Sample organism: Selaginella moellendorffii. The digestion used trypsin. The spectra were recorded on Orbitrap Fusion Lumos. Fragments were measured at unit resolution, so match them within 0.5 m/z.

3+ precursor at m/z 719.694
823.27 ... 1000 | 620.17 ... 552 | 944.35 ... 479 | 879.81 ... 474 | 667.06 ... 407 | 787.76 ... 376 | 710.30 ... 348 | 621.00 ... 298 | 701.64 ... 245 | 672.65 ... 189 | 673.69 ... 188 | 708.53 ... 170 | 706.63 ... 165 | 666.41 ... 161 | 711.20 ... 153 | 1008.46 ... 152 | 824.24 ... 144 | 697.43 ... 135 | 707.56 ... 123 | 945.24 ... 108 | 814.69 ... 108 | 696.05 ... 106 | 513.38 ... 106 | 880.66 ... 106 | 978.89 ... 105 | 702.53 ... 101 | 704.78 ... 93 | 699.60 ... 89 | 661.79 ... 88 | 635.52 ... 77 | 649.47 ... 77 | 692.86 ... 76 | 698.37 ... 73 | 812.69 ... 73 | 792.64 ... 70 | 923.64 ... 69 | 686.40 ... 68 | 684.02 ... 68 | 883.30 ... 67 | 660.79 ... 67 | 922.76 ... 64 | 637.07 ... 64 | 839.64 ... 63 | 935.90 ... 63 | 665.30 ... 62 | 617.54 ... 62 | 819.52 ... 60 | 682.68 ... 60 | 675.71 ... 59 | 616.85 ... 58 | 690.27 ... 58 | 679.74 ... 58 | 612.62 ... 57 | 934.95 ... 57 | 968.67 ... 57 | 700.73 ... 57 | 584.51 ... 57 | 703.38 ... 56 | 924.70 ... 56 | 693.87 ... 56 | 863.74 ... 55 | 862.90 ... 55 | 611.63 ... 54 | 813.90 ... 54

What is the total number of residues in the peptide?
The peptide is 20 residues long.

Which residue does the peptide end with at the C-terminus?
Histidine, i.e. H.

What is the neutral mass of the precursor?
It comes to 2156.060 Da, via (m/z − 1.00728) × 3.

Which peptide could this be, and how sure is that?
AAQEIADIINGHINPSKDNH
Assignment confidence: firm

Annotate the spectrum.
697.43 -> y(6), 787.76 -> y(14)²⁺, 879.81 -> y(16)²⁺, 944.35 -> y(17)²⁺, 1008.46 -> y(18)²⁺, 672.65 -> y(18)³⁺, 584.51 -> b(6), 699.60 -> b(7), 513.38 -> y(4) or b(5), 823.27 -> y(15)²⁺ or b(16)²⁺, 698.37 -> y(6)+i

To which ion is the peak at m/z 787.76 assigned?
Identity of m/z 787.76: y(14)²⁺ - the last 14 residues (DIINGHINPSKDNH), charge 2+.

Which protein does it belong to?
Uncharacterized protein (SELMODRAFT_428388, D8T2M9), residues 260 to 279.

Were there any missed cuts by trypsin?
The missed-cleavage count is 1, with no cut after K17.